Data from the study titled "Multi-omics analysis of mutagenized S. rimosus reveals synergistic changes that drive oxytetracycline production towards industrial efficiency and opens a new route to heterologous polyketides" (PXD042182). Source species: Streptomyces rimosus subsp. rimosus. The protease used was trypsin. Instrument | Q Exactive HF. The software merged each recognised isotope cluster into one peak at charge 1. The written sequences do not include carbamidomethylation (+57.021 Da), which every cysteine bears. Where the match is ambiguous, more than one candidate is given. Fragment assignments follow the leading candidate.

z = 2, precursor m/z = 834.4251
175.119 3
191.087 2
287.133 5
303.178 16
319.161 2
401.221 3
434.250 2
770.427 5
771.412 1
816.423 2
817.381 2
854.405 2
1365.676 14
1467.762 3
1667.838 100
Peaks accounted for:
| m/z | ion |
|---|---|
| 175.119 | y(1) |
| 303.178 | y(2) |
| 854.405 | y(7) |
| 1467.762 | y(13) |
| 1365.676 | b(13) |
| 1667.838 | precursor |
Match: AEGVVTTRPNPQDQR (confidence 90%)
PTMs: none; Formula: C68H114N24O25; Explained intensity: 86%; Cleavages seen: 4 of 14; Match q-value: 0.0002; Neutral mass: 1666.836 Da; Residues whose order the peaks leave open: A1-E2, G3-R8, P9-D13